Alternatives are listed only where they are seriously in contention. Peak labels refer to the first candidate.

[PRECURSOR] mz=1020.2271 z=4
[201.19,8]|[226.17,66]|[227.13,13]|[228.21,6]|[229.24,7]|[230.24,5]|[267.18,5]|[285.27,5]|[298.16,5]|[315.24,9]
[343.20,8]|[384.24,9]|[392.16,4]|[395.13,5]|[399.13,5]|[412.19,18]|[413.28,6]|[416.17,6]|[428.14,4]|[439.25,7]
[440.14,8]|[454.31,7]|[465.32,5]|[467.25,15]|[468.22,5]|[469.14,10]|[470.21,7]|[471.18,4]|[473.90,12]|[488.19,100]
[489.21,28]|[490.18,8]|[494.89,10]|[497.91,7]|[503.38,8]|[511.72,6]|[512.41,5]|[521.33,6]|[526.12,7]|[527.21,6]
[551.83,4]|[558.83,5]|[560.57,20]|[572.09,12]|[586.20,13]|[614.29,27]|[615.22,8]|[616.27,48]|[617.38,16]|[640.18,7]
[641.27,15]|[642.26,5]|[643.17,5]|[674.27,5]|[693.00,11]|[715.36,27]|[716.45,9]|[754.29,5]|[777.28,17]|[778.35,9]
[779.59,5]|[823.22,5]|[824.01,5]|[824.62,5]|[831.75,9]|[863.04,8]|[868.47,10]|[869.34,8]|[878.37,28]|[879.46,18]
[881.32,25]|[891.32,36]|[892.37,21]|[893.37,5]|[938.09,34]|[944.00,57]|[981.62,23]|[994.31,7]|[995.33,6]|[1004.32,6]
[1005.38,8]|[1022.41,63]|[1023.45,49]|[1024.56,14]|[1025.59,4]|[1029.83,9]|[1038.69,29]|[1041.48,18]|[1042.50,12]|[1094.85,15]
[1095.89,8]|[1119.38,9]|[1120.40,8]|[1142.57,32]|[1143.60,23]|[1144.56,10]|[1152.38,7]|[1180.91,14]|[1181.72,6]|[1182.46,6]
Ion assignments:
y4 488.19
y5 616.27
y6 715.36
y7 878.37
y8 1041.48
y9 1142.57
y11²⁺ 693.00
y20²⁺ 1180.91
y22³⁺ 868.47
b2 201.19
b4 467.25
b5 614.29
b6 777.28
b7 891.32
b8 1022.41
b8²⁺ 511.72
b9 1119.38
b11²⁺ 674.27
b8-NH3 1005.38
a5 586.20
b4 M+1 468.22
y4 M+1 489.21
b5 M+1 615.22
y5 M+1 617.38
y6 M+1 716.45
b6 M+1 778.35
y7 M+1 879.46
b7 M+1 892.37
b8 M+1 1023.45
y8 M+1 1042.50
b9 M+1 1120.40
y9 M+1 1143.60
Rank 1: SLEHFYNMPMPQWGGDLNSLNFDEITYYVKPSER - 0.99
PTMs: none | Molecular formula: C185H265N45O56S2 | Calculated monoisotopic mass: 4076.8713 Da | Mass error: +2.0 ppm | Matched intensity: 50% | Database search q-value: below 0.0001 | Taxon: Bacillus subtilis | Measured neutral mass: 4076.879 Da | Order not shown by the fragments: S1-L2, E3-H4, M10-P11, W13-G14, G15-D23, E24-I25, P31-R34

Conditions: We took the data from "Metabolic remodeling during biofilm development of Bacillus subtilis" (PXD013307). Organism(s): Bacillus subtilis subsp. subtilis NCIB 3610 = ATCC 6051 = DSM 10. Conditions of this sample: strain: NCIB 3610; material: pellicle biofilm cells; time: 28 h. Peptides were generated by digestion with trypsin. Spectra were acquired by HCD fragmentation. Low-resolution MS/MS; allow 0.5 m/z on fragment masses.